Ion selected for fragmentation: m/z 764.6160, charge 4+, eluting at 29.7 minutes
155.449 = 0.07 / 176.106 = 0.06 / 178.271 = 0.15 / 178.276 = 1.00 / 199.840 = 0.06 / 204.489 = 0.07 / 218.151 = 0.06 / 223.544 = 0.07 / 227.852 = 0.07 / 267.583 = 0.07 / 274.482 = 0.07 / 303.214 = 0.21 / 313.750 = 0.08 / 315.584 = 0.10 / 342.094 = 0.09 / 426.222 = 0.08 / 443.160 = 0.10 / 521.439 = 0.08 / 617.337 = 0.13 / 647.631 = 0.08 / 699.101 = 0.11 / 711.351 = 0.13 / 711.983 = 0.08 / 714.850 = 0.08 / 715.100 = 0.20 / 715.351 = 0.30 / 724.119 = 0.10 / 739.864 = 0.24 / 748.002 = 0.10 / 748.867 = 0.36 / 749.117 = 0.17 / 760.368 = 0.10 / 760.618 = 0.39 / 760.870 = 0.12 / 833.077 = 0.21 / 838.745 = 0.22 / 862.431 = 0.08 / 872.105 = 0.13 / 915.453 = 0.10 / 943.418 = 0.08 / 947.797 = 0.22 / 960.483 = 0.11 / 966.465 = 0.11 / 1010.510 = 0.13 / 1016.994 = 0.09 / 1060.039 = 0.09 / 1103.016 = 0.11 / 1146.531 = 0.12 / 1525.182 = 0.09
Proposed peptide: (pyro)-QSPM(ox)VEEHVTSAEERPIVADSFAQDKR
P(correct): 90%
Elemental formula: C129H203N37O47S
Calculated mass: 3054.4353 Da
Precursor mass error: -0.1 ppm
Backbone bonds with an ion: 10 of 26
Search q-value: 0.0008
Neutral mass: 3054.435 Da
Residues the ladder does not order: Q1-S2, P3-M4, E6-H8, T10-A19, A23-D25, K26-R27
Peak annotations:
715.351 → y25++++ isotope
838.745 → y22+++
303.214 → y2
715.100 → y25++++
617.337 → y5
1010.510 → y18++
1146.531 → b21++
1103.016 → b20++
966.465 → y8
443.160 → b4
1060.039 → y19++
426.222 → y7++

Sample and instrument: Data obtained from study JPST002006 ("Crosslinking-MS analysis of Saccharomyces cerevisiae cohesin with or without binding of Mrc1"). Biological source: Saccharomyces cerevisiae. Conditions of this sample: material: purified proteins (cohesin, Tof1-Csm3, Chl1); treatment: with Mrc1; extract: size exclusion chromatography crosslink enrichment; fraction: SEC fraction 7. Digest: trypsin. The spectra were recorded on Orbitrap Fusion Lumos.